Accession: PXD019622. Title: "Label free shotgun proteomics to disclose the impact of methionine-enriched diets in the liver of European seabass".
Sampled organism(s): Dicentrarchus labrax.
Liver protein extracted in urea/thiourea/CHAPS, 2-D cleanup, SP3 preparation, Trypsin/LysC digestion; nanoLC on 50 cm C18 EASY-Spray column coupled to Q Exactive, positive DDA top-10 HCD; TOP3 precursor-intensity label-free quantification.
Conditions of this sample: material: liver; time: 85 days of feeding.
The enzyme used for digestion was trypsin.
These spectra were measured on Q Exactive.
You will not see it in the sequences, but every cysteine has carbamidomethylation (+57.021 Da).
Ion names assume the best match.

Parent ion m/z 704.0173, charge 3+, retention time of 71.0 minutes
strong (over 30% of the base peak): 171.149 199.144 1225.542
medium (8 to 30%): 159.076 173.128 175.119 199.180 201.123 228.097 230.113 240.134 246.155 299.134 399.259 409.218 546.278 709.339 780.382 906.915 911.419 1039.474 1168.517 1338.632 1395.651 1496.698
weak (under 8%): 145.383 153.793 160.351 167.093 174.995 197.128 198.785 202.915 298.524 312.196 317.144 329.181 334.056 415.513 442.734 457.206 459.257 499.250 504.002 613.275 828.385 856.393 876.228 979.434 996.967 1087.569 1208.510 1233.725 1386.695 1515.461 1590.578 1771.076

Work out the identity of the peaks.
159.08 internal-TG | 171.15 a2 | 173.13 internal-VT-CO | 175.12 y1 | 199.14 b2 | 201.12 internal-VT | 230.11 internal-TGA | 246.16 y2 | 317.14 internal-TGAS | 329.18 internal-VTGA | 399.26 b4 | 409.22 y3 | 546.28 y4 | 613.28 y10^2 | 709.34 y5 | 780.38 y6 | 856.39 y16^2 | 906.92 y17^2 | 911.42 y7 | 996.97 y19-H2O^2 | 1039.47 y8 | 1168.52 y9 | 1208.51 y10-NH3 | 1225.54 y10 | 1338.63 y11 | 1395.65 y12 | 1496.70 y13

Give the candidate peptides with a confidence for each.
VVVTGASTGIGEQMAYHYAR (confidence 0.99)

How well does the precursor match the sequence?
Using the theoretical m/z of 704.0177, one obtains an error of -0.6 ppm.

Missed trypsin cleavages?
Missed cleavages: none.